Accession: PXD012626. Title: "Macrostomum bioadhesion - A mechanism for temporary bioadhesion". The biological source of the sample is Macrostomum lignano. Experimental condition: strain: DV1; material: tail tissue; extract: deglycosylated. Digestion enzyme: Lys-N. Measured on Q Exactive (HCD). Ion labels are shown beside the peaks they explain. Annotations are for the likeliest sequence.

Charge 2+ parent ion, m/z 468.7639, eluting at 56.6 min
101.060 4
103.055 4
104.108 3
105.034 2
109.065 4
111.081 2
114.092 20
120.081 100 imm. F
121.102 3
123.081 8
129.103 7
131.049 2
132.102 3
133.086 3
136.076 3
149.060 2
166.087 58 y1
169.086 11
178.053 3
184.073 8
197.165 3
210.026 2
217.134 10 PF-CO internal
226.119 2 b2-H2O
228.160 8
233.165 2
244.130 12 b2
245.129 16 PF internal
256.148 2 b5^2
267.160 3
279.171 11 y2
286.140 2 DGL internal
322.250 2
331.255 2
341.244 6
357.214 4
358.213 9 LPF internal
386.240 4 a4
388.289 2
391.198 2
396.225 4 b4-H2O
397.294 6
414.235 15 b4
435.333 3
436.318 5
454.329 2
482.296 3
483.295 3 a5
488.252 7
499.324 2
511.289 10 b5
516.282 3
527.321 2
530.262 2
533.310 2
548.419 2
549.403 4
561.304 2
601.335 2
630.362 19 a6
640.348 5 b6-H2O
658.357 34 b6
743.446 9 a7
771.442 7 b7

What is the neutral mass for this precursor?
Mass (neutral) 935.513 Da, computed as (m/z − 1.00728) × 2.

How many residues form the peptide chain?
Length: 8 residues.

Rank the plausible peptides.
1) KDGLPFLF [high]

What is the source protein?
mannose-6-phosphate isomerase (BOX15_Mlig024161g1, A0A267FGL1), residues 101 to 108 (other genes whose proteins hold it: 4).